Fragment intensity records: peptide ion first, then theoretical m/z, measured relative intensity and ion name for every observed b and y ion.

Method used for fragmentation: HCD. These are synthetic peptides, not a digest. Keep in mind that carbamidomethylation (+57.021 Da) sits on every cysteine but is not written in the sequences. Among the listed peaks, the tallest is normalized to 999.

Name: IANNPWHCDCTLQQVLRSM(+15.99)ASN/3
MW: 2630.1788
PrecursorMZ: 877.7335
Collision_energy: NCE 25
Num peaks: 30
133.0608 848 y1
185.1284 202 b2
220.0928 519 y2
291.1299 259 y3
299.1714 167 b3
413.2143 292 b4
510.2671 95 b5
554.7351 128 b9^2
575.2877 102 y10^2
634.7504 87 b10^2
681.2985 852 y6
685.2742 233 b11^2
741.8163 129 b12^2
762.3689 165 y13^2
794.3825 999 y7
805.8456 468 b13^2
833.4053 271 b7
869.8749 656 b14^2
893.4509 579 y8
1021.5095 832 y9
1054.0017 349 b17^2
1097.5177 121 b18^2
1108.4629 124 b9
1149.5681 409 y10
1171.0354 225 b19^2
1206.5540 146 b20^2
1262.6521 100 y11
1268.4935 166 b10
1482.6252 186 b12
1610.6838 100 b13

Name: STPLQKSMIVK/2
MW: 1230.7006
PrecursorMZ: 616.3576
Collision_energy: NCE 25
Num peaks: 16
147.1128 55 y1
189.0870 49 b2
246.1812 37 y2
399.2238 8 b4
473.7914 6 y8^2
522.3177 999 y9^2
527.2824 8 b5
572.8416 31 y10^2
577.3378 28 y5
705.4327 41 y6
833.4913 47 y7
873.4499 6 b8
946.5754 23 y8
986.5339 32 b9
1043.6282 115 y9
1085.6023 20 b10

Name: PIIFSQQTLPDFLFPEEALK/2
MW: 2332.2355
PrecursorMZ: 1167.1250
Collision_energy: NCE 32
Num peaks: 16
147.1128 83 y1
211.1441 600 b2
260.1969 62 y2
324.2282 425 b3
331.2340 123 y3
460.2766 98 y4
471.2966 143 b4
558.3286 60 b5
686.3719 999 y6
814.4457 127 b7
833.4404 292 y7
946.5244 80 y8
1093.5928 161 y9
1305.6725 677 y11
1418.7566 91 y12
1519.8043 76 y13